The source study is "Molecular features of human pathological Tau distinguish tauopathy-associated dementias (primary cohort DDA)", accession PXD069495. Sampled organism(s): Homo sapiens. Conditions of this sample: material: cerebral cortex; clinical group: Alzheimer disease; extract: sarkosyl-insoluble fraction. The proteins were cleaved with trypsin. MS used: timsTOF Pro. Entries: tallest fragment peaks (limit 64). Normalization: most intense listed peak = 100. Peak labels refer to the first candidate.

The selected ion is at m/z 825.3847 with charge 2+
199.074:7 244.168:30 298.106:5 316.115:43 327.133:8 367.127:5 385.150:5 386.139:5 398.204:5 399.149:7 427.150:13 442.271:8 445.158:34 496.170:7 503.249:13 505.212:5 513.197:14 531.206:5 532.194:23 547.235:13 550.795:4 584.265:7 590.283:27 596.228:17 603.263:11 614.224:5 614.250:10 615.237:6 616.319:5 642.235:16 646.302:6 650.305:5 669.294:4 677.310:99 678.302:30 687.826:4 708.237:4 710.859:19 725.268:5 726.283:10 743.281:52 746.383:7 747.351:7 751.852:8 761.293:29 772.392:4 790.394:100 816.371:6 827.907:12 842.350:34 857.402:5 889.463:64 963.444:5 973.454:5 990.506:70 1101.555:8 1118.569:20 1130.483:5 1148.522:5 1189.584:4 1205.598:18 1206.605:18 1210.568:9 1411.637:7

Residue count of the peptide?
Number of residues: 16.

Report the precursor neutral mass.
1648.755 Da. Working: subtract the proton mass 1.00728 from the m/z, then multiply by 2.

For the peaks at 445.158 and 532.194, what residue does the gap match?
The distance between the peaks is 87.036, which fits the residue mass of serine (S), 87.032.

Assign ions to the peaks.
244.168 = y2+ +PK; 503.249 = y5+ +GSD; 590.283 = y6+ +S; 677.310 = y7+ +S; 790.394 = y8+ +L; 889.463 = y9+ +V; 990.506 = y10+ +T; 1118.569 = y11+ +Q; 1205.598 = y12+ +S; 316.115 = b3+ +(ac)-SEG; 445.158 = b4+ +E; 532.194 = b5+ +S; 761.293 = b7+ +QT; 973.454 = b9+ +VL; 772.392 = y8-H2O+; 1101.555 = y11-NH3+; 687.826 = y14-NH3++; 751.852 = y15-H2O++; 298.106 = b3-H2O+; 427.150 = b4-H2O+; 642.235 = b6-H2O+; 743.281 = b7-H2O+; 842.350 = b8-H2O+; 1130.483 = b11-NH3+; 816.371 = precursor-H2O++; 1206.605 = y12+ iso1

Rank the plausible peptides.
(ac)-SEGESQTVLSSGSDPK
Est. probability: 0.99

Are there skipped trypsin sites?
None were missed.

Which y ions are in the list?
y2, y5, y6, y7, y8, y9, y10, y11 and y12.